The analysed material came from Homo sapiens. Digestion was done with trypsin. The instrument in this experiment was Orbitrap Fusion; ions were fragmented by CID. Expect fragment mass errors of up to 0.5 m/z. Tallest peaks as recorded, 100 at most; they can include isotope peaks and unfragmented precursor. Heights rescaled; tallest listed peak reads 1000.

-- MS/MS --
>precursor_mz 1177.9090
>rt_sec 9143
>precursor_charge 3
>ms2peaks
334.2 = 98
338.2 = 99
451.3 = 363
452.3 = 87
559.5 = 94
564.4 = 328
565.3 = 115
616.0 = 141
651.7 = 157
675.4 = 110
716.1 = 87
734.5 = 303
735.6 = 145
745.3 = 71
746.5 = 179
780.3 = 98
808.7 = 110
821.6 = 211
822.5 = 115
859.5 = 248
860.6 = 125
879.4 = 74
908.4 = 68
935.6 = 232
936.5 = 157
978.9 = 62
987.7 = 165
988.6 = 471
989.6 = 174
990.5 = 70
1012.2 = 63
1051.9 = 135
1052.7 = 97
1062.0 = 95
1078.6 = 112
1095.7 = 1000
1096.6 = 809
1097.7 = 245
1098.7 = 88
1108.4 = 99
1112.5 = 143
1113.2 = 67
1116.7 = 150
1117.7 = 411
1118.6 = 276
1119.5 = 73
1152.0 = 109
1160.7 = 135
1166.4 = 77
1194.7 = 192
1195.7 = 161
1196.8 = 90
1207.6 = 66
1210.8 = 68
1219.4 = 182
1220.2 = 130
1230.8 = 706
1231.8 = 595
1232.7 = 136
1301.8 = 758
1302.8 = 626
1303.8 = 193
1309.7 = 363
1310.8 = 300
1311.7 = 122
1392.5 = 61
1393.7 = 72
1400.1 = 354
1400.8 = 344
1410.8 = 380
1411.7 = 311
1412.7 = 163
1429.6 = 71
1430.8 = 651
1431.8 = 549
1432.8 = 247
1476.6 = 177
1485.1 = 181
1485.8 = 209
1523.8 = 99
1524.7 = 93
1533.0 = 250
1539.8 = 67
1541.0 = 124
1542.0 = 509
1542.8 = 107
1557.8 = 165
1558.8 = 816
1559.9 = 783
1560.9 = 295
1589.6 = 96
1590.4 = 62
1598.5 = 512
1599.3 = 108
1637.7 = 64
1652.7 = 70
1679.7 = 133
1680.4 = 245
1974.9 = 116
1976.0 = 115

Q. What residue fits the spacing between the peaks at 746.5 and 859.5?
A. Peak-to-peak difference 113.0; matches leucine or isoleucine (L/I), residue mass 113.1.

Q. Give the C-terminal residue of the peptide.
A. R, arginine.

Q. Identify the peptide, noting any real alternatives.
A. {"(tmtpro)-IQEALEELAEQGDDEFTDVC(cam)NSGLLLYR": "99%"}

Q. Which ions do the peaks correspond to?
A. y9 1095.7, b11 1558.8, y9 iso1 1096.6, b11 iso1 1559.9, b9 1301.8, b8 1230.8, b10 1430.8, b9 iso1 1302.8, b8 iso1 1231.8, b10 iso1 1431.8, b6 988.6, b7 1117.7, y12 1410.8, y3 451.3, y11 1309.7, b22²⁺ 1400.1, y4 564.4, y12 iso1 1411.7, y6 734.5, y11 iso1 1310.8, b7 iso1 1118.6, b5 859.5, y8 935.6, y7 821.6, y10 1194.7, b19²⁺ 1219.4, b4 746.5, b6 iso1 989.6, y13 1557.8, y17²⁺ 987.7, y10 iso1 1195.7, y8 iso1 936.5, y6 iso1 735.6, b17²⁺ 1112.5, b18-H2O²⁺ 1160.7, y18²⁺ 1051.9, b27²⁺ 1679.7, b5 iso1 860.6, b15 1974.9, y7 iso1 822.5, b15 iso1 1976.0, y4 iso1 565.3, y9-NH3 1078.6, b3 675.4, y20²⁺ 1152.0, y2 338.2, b7²⁺ 559.5, y3 iso1 452.3, b10²⁺ 716.1, y25²⁺ 1429.6, y13-H2O 1539.8

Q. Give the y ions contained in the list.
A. y2, y3, y4, y6, y7, y8, y9, y10, y11, y12, y13, y17, y18, y20 and y25.

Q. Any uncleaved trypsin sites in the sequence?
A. It has none.

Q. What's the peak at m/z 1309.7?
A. The annotation at m/z 1309.7 is y11, which stands for the last 11 residues (DVCNSGLLLYR), charge 1+.